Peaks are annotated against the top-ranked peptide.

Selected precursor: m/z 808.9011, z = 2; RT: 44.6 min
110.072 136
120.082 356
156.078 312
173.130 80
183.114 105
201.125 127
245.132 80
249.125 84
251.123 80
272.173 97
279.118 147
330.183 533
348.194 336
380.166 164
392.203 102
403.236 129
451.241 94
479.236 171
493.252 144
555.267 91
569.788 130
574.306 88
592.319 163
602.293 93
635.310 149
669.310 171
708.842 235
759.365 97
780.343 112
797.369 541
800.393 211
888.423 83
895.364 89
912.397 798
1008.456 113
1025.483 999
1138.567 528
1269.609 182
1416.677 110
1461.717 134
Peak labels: 156.078 y1 +H, 555.267 y4 +NRE, 669.310 y5 +N, 797.369 y6 +Q, 912.397 y7 +D, 1025.483 y8 +L, 1138.567 y9 +L, 569.788 y9^2, 1269.609 y10 +M, 635.310 y10^2, 1416.677 y11 +F, 708.842 y11^2, 759.365 y12^2 +T, 201.125 b2 +VT, 348.194 b3 +F, 479.236 b4 +M, 592.319 b5 +L, 1461.717 b12, 780.343 y6-NH3, 895.364 y7-NH3, 1008.456 y8-NH3, 183.114 b2-H2O, 330.183 b3-H2O, 574.306 b5-H2O, 173.130 a2, 451.241 a4, 800.393 parent-NH3^2, 245.132 internal ML, 249.125 internal TF, 251.123 internal FM-CO, 279.118 internal FM, 380.166 internal TFM, 392.203 internal FML, 493.252 internal TFML, 110.072 imm H, 120.082 imm F
Rank 1: VTFMLLDQNNREH (0.99)
Modifications: none; Elemental formula: C69H109N21O22S; Calculated mass: 1615.7777 Da; Error: +6.2 ppm; Explained intensity: 95%; Backbone bonds with an ion: 10 of 12; From protein: TNF receptor-associated factor 1 (TRAF1, Q13077); Residues: 345-357; Neutral mass: 1615.788 Da; Order taken from the database: N10-E12

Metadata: Species: Homo sapiens. The data were collected using HCD fragmentation.